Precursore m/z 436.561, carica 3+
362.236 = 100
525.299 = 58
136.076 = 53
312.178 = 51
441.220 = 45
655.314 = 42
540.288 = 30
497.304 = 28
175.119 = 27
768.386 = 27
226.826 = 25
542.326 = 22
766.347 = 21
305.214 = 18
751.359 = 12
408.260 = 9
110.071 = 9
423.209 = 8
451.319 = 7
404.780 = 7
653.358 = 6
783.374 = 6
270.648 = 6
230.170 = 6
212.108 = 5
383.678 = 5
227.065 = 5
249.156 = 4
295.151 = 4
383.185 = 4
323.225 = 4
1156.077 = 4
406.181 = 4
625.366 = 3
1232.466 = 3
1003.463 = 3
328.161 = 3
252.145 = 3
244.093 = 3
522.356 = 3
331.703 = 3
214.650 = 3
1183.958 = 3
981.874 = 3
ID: [TMTpro]-GYQDVEHR (99%)
PTMs: a TMTpro tag on the N-terminus
Intensity explained: 83%
Bond coverage: 7 of 7
Observed mass: 1306.661 Da
Ions assigned:
362.236 = 100 [b1]
525.299 = 58 [b2]
136.076 = 53 [immonium Y]
312.178 = 51 [y2]
441.220 = 45 [y3]
655.314 = 42 [y5]
540.288 = 30 [y4]
497.304 = 28 [a2]
175.119 = 27 [y1]
768.386 = 27 [b4]
226.826 = 25 [?]
542.326 = 22 [?]
766.347 = 21 [y6-NH3]
305.214 = 18 [cleaved tag]
751.359 = 12 [b4-NH3]
408.260 = 9 [?]
110.071 = 9 [immonium H]
423.209 = 8 [y3-H2O]
451.319 = 7 [?]
404.780 = 7 [?]
653.358 = 6 [b3]
783.374 = 6 [y6]
270.648 = 6 [y4++]
230.170 = 6 [?]
212.108 = 5 [y3-H2O++]
383.678 = 5 [y6-NH3++]
227.065 = 5 [?]
249.156 = 4 [?]
295.151 = 4 [y2-NH3]
383.185 = 4 [y6-H2O++]
323.225 = 4 [?]
1156.077 = 4 [?]
406.181 = 4 [?]
625.366 = 3 [a3]
1232.466 = 3 [?]
1003.463 = 3 [?]
328.161 = 3 [y5++]
252.145 = 3 [?]
244.093 = 3 [internal-QD]
522.356 = 3 [?]
331.703 = 3 [?]
214.650 = 3 [?]
1183.958 = 3 [?]
981.874 = 3 [?]

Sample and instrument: The digesting enzyme was trypsin. The data come from Orbitrap Fusion Lumos.